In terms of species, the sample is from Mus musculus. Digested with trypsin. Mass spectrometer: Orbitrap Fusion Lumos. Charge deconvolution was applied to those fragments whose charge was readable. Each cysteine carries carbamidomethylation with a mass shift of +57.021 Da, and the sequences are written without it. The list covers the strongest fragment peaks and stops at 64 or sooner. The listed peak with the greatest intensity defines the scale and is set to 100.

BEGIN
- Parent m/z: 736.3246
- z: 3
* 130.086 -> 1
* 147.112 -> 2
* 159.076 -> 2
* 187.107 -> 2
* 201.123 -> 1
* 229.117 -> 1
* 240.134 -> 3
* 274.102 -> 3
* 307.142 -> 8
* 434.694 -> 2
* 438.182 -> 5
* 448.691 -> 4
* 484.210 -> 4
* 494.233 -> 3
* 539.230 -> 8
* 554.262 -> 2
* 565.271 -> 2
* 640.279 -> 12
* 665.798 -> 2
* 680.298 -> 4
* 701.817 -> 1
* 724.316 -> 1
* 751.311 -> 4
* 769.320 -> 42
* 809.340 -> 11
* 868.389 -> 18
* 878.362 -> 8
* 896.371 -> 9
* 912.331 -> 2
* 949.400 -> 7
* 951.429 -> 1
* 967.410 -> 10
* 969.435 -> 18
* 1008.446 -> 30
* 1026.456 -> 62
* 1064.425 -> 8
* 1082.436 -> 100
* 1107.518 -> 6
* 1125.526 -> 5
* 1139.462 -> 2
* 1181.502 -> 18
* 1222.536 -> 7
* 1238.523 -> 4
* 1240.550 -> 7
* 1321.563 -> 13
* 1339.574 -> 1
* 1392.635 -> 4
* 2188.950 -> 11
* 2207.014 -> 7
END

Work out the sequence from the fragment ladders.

In neutral form, the 3+ precursor at m/z 736.3246 has a mass of 2205.952 Da.

y-ion ladder, read starting at the C-terminus, from H2O plus a proton (19.018):
y1 147.112: +128.094 = K
y2 307.142: +160.030 = C(+57.02)
y3 438.182: +131.040 = M
y4 539.230: +101.048 = T
y5 640.279: +101.049 = T
y6 769.320: +129.041 = E
y7 868.389: +99.069 = V
y8 969.435: +101.046 = T
y9 1026.456: +57.021 = G
y10 1125.526: +99.070 = V
y11 1240.550: +115.024 = D
Interval from the last y ion to the full peptide (MH+): 966.41 = a gap, not read here

b ladder as read from the N-terminus, with a proton (1.007) as the base:
b(n) 494.233: +493.226 = a gap, not read here
b(n) 565.271: +71.038 = A
b(n) 680.298: +115.027 = D
b(n) 809.340: +129.042 = E
b(n) 896.371: +87.031 = S
b(n) 967.410: +71.039 = A
b(n) 1082.436: +115.026 = D
b(n) 1181.502: +99.066 = V
b(n) 1238.523: +57.021 = G
b(n) 1339.574: +101.051 = T

So far the sequence reads {493.226}ADESADVGTVETTMCK, with masses in place of the unread parts.

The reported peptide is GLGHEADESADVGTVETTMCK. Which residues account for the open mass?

GLGHE accounts for the 493.226 gap (calc. 493.228).
The peptide's calculated mass is 2205.952 Da.

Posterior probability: 99%
Assignments:
* 130.09 = y1-17
* 147.11 = y1
* 159.08 = internal SA
* 201.12 = internal TV
* 229.12 = internal VE
* 274.10 = internal SAD
* 307.14 = y2
* 434.69 = y7^2+
* 438.18 = y3
* 448.69 = b9^2+
* 484.21 = b10^2+
* 494.23 = b5
* 539.23 = y4
* 554.26 = y10-18^2+
* 565.27 = b6
* 640.28 = y5
* 680.30 = b7
* 751.31 = y6-18
* 769.32 = y6
* 809.34 = b8
* 868.39 = y7
* 878.36 = b9-18
* 896.37 = b9
* 949.40 = b10-18
* 951.43 = y8-18
* 967.41 = b10
* 969.44 = y8
* 1008.45 = y9-18
* 1026.46 = y9
* 1064.43 = b11-18
* 1082.44 = b11
* 1107.52 = y10-18
* 1125.53 = y10
* 1181.50 = b12
* 1222.54 = y11-18
* 1238.52 = b13
* 1240.55 = y11
* 1321.56 = b14-18
* 1339.57 = b14